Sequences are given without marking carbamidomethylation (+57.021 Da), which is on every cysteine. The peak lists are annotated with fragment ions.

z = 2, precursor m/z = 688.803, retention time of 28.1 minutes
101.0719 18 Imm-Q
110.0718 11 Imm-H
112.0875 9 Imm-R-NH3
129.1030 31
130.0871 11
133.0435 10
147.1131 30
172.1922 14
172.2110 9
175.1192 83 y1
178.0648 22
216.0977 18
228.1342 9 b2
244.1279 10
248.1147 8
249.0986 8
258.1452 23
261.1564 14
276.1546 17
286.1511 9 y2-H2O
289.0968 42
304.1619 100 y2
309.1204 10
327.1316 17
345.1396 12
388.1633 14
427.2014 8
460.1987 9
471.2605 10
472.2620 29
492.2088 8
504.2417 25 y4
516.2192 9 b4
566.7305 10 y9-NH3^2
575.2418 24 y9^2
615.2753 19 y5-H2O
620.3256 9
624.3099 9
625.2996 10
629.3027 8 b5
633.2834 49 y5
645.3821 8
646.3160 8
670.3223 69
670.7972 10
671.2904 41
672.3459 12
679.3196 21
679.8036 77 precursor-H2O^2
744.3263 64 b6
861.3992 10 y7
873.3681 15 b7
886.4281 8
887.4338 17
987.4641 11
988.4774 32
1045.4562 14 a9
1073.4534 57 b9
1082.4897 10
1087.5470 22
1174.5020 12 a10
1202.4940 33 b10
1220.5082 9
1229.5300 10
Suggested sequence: VQHELDEAEER and a sodium ion in place of a proton (+21.982 Da), position not fixed by the fragments (probable, 90%)
Measured neutral mass: 1375.591 Da

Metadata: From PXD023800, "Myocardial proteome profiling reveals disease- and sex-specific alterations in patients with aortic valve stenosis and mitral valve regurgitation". Source organism: Homo sapiens. Experimental condition: run type: pooled QC; method: Q Exactive HF-X, label-free data-dependent acquisition, unfractionated. The peptides come from proteins digested with trypsin. Peptides were fragmented with HCD.